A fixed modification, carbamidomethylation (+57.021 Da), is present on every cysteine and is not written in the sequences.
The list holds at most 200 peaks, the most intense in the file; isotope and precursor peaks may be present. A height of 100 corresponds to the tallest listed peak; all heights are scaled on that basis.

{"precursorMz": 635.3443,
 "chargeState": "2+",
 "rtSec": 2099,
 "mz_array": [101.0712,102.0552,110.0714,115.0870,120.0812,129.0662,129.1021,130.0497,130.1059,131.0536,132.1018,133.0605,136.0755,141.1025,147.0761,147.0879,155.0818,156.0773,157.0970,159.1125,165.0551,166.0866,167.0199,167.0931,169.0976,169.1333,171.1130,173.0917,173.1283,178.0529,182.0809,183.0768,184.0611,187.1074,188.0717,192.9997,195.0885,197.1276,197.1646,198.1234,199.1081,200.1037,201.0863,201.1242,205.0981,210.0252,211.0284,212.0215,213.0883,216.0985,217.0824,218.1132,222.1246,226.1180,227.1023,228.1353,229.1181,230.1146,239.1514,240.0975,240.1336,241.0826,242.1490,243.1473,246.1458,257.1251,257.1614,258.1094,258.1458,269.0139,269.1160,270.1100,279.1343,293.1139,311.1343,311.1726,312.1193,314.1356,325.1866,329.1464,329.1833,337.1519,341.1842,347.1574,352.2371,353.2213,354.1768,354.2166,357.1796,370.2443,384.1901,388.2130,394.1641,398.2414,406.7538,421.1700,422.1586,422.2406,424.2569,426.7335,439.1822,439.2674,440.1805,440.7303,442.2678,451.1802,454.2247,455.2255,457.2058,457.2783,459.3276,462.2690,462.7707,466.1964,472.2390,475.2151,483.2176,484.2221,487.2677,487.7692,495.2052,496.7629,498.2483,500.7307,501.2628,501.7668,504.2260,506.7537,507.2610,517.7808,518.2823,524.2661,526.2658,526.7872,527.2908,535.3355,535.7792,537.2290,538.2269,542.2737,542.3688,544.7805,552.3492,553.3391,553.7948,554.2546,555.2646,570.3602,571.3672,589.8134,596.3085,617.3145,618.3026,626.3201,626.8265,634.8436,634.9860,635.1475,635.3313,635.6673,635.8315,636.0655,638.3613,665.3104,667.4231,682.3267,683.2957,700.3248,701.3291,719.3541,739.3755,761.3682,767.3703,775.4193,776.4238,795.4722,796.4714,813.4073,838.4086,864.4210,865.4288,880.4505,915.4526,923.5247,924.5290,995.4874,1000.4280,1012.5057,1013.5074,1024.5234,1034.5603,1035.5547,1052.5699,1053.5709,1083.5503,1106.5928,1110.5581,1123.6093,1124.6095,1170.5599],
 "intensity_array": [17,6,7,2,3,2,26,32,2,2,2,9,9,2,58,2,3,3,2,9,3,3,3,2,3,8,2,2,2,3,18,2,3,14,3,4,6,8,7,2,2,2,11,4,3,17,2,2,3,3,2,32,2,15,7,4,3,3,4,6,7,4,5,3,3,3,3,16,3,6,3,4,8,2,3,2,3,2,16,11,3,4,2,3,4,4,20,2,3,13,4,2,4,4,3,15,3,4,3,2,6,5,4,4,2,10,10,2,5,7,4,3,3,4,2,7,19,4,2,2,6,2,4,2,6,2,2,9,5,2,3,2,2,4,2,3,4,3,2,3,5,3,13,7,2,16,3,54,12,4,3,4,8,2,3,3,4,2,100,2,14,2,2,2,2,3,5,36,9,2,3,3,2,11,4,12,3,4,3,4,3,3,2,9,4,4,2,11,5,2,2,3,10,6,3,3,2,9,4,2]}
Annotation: 147.08 (y1 +Q), 218.11 (y2 +A), 347.16 (y3 +E), 475.22 (y4 +Q), 700.32 (y6 +PQ), 813.41 (y7 +L), 257.16 (b2 +KQ), 370.24 (b3 +L), 457.28 (b4 +S), 570.36 (b5 +L), 795.47 (b7 +PQ), 398.24 (b7++), 923.52 (b8 +Q), 462.27 (b8++), 1052.57 (b9 +E), 526.79 (b9++), 1123.61 (b10 +A), 129.07 (y1-H2O), 130.05 (y1-NH3), 200.10 (y2-H2O), 201.09 (y2-NH3), 329.15 (y3-H2O), 457.21 (y4-H2O), 683.30 (y6-NH3), 239.15 (b2-H2O), 240.13 (b2-NH3), 352.24 (b3-H2O), 353.22 (b3-NH3), 439.27 (b4-H2O), 552.35 (b5-H2O), 553.34 (b5-NH3), 1034.56 (b9-H2O), 1035.55 (b9-NH3), 517.78 (b9-H2O++), 518.28 (b9-NH3++), 1106.59 (b10-NH3), 553.79 (b10-NH3++), 542.37 (a5), 626.83 (p-NH3++), 173.13 (LS-CO internal), 198.12 (PQ-CO internal), 201.12 (LS internal), 226.12 (PQ internal), 230.11 (QE-CO internal), 240.10 (QE-H2O internal), 242.15 (QL internal), 257.13 (QQ internal), 258.11 (QE internal), 311.17 (QLS-H2O internal), 329.18 (QLS internal), 354.18 (PQQ internal), 442.27 (QLSL internal), 483.22 (PQQE internal), 554.25 (PQQEA internal), 101.07 (imm Q), 102.06 (imm E), 131.05 (y1-NH3 isotope), 462.77 (b8++ isotope), 484.22 (PQQE internal isotope), 527.29 (b9++ isotope), 571.37 (b5 isotope), 701.33 (y6 isotope), 796.47 (b7 isotope), 924.53 (b8 isotope), 1053.57 (b9 isotope), 1124.61 (b10 isotope)
Assignment: KQLSLPQQEAQ 0.99
Mods: none
Precursor mass error: +1.2 ppm
Bond coverage: 8 of 10
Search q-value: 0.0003
Protein: AP-2 complex subunit alpha-1 (AP2A1, O95782)
Protein's organism: Homo sapiens
Peptide ends: one end was not made by the enzyme
Stretches of unproven order: K1-Q2, P6-Q7

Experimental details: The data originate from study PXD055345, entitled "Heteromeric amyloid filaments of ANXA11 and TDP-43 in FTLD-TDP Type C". Derived from Homo sapiens. Experimental condition: material: prefrontal cortex, sarkosyl-insoluble filament extract; clinical group: FTLD-TDP type C; extract: sarkosyl-insoluble, chymotrypsin digest; fraction: 1. Protease: chymotrypsin. Acquisition details: instrument Q Exactive Plus, fragmentation HCD.